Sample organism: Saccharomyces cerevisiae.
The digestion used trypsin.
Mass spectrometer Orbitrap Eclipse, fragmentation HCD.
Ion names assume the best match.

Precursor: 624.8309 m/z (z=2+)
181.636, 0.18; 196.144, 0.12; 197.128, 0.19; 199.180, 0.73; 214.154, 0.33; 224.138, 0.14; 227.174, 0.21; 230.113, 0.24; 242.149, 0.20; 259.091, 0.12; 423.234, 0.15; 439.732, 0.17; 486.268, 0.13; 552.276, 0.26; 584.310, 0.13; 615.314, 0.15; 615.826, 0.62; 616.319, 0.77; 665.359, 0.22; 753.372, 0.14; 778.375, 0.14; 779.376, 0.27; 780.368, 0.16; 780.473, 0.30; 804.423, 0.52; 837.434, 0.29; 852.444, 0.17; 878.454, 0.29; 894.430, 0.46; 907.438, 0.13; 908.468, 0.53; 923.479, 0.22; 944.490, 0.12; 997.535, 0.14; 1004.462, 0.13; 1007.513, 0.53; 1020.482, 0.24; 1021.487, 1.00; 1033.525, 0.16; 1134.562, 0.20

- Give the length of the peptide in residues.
  10 amino acid residues.

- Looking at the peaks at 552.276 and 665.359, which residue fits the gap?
  The peaks are 113.083 apart, matching leucine or isoleucine (L/I) with residue mass 113.084.

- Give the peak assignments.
  a2 = 214.154; b2-H2O = 224.138; b2 = 242.149; y3 = 423.234; y4 = 552.276; parent-H2O 2+ = 615.826; parent-NH3 2+ = 616.319; y5 = 665.359; y7 = 894.430; y8 = 1007.513

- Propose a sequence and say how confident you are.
  QLLNDIEFTR - 0.99

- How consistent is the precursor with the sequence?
  Against the calculated m/z of 624.8328, the error is -3.0 ppm.

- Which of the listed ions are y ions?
  y3, y4, y5, y7 and y8.

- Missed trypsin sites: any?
  None were missed.

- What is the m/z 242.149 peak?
  At m/z 242.149 the ion is b2, which denotes the first 2 residues (QL), charge 1+.